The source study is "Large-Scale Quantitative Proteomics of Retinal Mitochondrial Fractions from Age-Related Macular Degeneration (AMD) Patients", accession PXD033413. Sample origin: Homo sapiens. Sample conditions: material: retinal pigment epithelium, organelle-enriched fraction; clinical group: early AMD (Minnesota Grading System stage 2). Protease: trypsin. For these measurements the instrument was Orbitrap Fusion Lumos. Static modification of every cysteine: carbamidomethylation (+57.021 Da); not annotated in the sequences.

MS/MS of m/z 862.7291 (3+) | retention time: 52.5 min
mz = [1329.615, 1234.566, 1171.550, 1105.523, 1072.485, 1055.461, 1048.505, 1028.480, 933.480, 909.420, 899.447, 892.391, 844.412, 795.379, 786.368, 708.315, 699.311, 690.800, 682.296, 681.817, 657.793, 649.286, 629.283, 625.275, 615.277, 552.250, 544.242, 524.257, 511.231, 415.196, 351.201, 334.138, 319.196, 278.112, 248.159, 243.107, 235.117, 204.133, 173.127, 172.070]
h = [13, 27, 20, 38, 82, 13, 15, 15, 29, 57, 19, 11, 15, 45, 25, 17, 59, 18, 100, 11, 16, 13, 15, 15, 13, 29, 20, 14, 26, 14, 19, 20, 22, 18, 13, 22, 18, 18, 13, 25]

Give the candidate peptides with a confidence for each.
NGATAHPHIENDGTVYNIGNCFGK (prob. 99%)

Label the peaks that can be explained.
ion	m/z
y6	682.296
y9	1072.485
b14-H2O++	699.311
y8	909.420
y7	795.379
b6	552.250
y4	511.231
b2	172.070
b8	786.368
b3	243.107
y10	1171.550
y3	351.201
b9	899.447
y2	204.133
internal HP	235.117
internal YN	278.112
b14++	708.315
b13++	657.793
y5	625.275
b12++	629.283
b10	1028.480
b5	415.196
a6	524.257
y9-NH3	1055.461
b13-NH3++	649.286
y12	1329.615
y8-NH3	892.391

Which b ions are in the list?
b2, b3, b5, b6, b8, b9, b10, b12, b13 and b14.

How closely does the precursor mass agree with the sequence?
m/z (calc) = 862.7312; error = -2.4 ppm.

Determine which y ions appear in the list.
y2, y3, y4, y5, y6, y7, y8, y9, y10 and y12.

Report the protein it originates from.
Retinoid isomerohydrolase (RPE65, Q16518), residues 175 to 198.